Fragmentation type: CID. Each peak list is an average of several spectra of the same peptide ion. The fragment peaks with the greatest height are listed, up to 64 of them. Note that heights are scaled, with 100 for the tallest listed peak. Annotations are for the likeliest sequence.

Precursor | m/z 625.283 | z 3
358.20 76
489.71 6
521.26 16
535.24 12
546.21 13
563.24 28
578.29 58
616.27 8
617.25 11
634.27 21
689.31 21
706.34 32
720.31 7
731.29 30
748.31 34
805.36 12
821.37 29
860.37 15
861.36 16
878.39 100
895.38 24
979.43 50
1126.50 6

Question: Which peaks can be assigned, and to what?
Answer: 358.20 [y4] | 521.26 [y5] | 578.29 [y6] | 706.34 [y7] | 821.37 [y8] | 878.39 [y9] | 979.43 [y10] | 1126.50 [y11] | 563.24 [b5] | 634.27 [b6] | 748.31 [b7] | 895.38 [b8] | 689.31 [y7-NH3] | 860.37 [y9-H2O] | 861.36 [y9-NH3] | 546.21 [b5-NH3] | 616.27 [b6-H2O] | 617.25 [b6-NH3] | 731.29 [b7-NH3] | 535.24 [a5] | 720.31 [a7]

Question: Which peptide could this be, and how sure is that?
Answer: TAENFANFTGDQGYPGGK [0.99]

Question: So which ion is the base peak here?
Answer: m/z 878.39, ion y9, the last 9 residues (GDQGYPGGK), charge 1+.

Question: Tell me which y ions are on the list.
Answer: y4, y5, y6, y7, y8, y9, y10 and y11.

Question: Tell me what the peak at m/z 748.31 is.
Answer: m/z 748.31 corresponds to b7, i.e. the first 7 residues (TAENFAN), charge 1+.

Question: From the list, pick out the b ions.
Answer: b5, b6, b7 and b8.